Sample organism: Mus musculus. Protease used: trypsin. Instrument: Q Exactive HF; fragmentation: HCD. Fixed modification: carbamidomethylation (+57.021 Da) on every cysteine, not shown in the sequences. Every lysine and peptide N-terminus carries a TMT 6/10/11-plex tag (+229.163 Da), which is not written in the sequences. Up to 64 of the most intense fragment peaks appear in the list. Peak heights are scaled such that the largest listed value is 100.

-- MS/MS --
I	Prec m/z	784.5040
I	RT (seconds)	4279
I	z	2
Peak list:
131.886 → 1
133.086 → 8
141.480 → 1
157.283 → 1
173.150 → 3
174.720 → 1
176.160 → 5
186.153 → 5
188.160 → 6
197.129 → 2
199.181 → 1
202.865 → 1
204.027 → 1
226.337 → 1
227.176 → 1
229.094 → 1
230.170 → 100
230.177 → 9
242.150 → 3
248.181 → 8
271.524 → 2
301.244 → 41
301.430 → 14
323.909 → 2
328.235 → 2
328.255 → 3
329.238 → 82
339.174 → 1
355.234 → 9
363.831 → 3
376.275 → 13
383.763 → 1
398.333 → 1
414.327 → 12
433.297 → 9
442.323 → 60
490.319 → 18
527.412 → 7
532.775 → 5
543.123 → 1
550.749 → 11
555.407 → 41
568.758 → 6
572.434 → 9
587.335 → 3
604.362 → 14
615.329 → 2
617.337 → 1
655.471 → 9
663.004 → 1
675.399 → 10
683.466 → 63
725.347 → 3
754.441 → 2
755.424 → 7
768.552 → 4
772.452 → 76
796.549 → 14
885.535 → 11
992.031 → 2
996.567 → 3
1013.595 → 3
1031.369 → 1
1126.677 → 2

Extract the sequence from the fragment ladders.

Precursor: m/z 784.5040; charge: 2+; neutral mass: 1566.993 Da.

y series, C-terminal end first, starting from the mass of water plus a proton (19.018):
y1 376.275: +357.257 = K(+229.16)
y2 433.297: +57.022 = G
y3 490.319: +57.022 = G
y4 604.362: +114.043 = N
y5 675.399: +71.037 = A
y6 772.452: +97.053 = P
y7 885.535: +113.083 = L/I
y8 1013.595: +128.060 = Q
y9 1126.677: +113.082 = L/I
Going from the last y ion to the whole peptide (MH+): 441.32 = possibly L/I + V, after taking off the terminal +229.16

The b ions, taken from the N-terminus, build up from a proton (1.007):
b1 329.238: +328.231 = V with the terminal +229.16
b2 442.323: +113.085 = L/I
b3 555.407: +113.084 = L/I
b4 683.466: +128.059 = Q
b5 796.549: +113.083 = L/I

Match = VIIQLPANGGK, mass (calc.) = 1566.986 Da. The steps do not tell L from I, so the letters chosen there are not shown by the ladders.

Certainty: 99%
Ion assignments: 199.18 int. II-CO, 227.18 int. II, 229.09 int. NGG, 230.17 tag ion, 242.15 int. IQ, 301.24 a1, 329.24 b1, 355.23 int. IIQ, 376.28 y1, 414.33 a2, 433.30 y2, 442.32 b2, 490.32 y3, 527.41 a3, 555.41 b3, 587.34 y4-NH3, 604.36 y4, 655.47 a4, 675.40 y5, 683.47 b4, 755.42 y6-NH3, 768.55 a5, 772.45 y6, 796.55 b5, 885.54 y7, 996.57 y8-NH3, 1013.60 y8, 1126.68 y9